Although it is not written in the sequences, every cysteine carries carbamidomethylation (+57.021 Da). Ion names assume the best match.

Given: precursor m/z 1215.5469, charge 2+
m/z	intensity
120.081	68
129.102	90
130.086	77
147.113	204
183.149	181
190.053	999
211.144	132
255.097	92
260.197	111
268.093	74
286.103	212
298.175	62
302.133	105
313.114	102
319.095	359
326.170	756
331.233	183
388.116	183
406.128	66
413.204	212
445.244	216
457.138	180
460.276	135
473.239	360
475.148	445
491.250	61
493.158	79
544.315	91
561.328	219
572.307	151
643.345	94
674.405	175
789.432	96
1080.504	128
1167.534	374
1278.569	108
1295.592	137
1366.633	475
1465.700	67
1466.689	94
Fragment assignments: y1 = 147.11; y2 = 260.20; y3 = 331.23; y4 = 460.28; y5 = 561.33; y6 = 674.41; y7 = 789.43; y9 = 1080.50; y10 = 1167.53; y11 = 1295.59; y12 = 1366.63; y13 = 1465.70; b1 = 190.05; b2 = 319.10; b3 = 406.13; b4 = 493.16; y1-H2O = 129.10; y1-NH3 = 130.09; y11-NH3 = 1278.57; b2-CH4SO = 255.10; b3-H2O = 388.12; b4-H2O = 475.15; internal PL-CO = 183.15; internal PL = 211.14; internal SPL = 298.18; internal TEA = 302.13; internal PLD = 326.17; internal SPLD = 413.20; internal PLDF = 473.24; internal PLDFV = 572.31; internal PLDFVA = 643.35; imm. F = 120.08
Shortlist: {"[Acetyl]-M[Oxidation]ESSPLDFVAQSCMDLTEAIK": "secure, 99%"}
Elemental formula: C102H164N24O38S3; Intensity explained: 87%; Bond coverage: 16 of 20; Taxon: Spodoptera frugiperda

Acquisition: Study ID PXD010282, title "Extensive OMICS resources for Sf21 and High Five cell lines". The study's record names Spodoptera frugiperda and Trichoplusia ni. Sample conditions: strain: Sf21; material: cells; extract: tryptic peptides, high pH reversed-phase prefractionated; method: MaxQuant Andromeda peak list, HCD FTMS. Enzyme: trypsin. Processing: isotope clusters collapsed and converted to charge 1; other peaks left as measured.